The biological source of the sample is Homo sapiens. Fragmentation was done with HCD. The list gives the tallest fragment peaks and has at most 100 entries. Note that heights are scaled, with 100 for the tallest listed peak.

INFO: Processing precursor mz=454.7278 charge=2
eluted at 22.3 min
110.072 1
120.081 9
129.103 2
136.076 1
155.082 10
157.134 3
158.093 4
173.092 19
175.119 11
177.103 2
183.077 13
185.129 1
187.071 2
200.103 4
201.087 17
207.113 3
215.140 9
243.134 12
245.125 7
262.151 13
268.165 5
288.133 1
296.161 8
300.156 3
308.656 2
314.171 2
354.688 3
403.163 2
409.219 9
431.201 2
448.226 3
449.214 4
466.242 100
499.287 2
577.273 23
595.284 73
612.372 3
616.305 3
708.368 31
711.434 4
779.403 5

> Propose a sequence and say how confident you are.
EALEGFSR
ID confidence: 0.99

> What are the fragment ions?
y1 175.119 | y2 262.151 | y3 409.219 | y4 466.242 | y5 595.284 | y6 708.368 | y6²⁺ 354.688 | y7 779.403 | b2 201.087 | b3 314.171 | y1-NH3 158.093 | y2-NH3 245.125 | y4-H2O 448.226 | y4-NH3 449.214 | y5-H2O 577.273 | b2-H2O 183.077 | b3-H2O 296.161 | a2 173.092 | int. AL-CO 157.134 | int. AL 185.129 | int. EG 187.071 | int. LE-CO 215.140 | int. LE 243.134 | int. LEG 300.156 | imm F 120.081